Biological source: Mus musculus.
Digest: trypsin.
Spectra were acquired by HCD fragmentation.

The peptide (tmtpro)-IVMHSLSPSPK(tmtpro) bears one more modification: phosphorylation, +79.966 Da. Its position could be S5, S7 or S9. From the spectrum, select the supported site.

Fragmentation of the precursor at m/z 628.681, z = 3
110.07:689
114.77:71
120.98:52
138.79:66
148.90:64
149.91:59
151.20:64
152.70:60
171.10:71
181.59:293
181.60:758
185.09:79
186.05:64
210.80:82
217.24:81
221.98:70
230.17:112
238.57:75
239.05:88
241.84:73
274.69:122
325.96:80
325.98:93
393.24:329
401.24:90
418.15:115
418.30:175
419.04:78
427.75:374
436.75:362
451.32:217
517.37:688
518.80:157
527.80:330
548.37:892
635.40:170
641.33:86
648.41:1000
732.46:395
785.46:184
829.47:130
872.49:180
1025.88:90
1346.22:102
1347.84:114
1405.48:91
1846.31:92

The site is S7, that is, (tmtpro)-IVMHSLS(ph)PSPK(tmtpro). The ion evidence from b5^2+ at 436.75 and b5 at 872.49 matches a modified S7 and not a modification on S5. What is seen for y3 at 635.40 and y4 at 732.46 fits S7 and does not fit S9.

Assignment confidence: very high
Ion assignments:
451.32: y1 +K(tmtpro)
548.37: y2 +P
274.69: y2^2+
635.40: y3 +S
732.46: y4 +P
418.30: b1 +(tmtpro)-I
517.37: b2 +V
648.41: b3 +M
785.46: b4 +H
393.24: b4^2+
872.49: b5 +S
436.75: b5^2+
401.24: y5-H3PO4^2+
427.75: b5-H2O^2+
527.80: b7-H3PO4^2+
185.09: internal PS
110.07: immonium H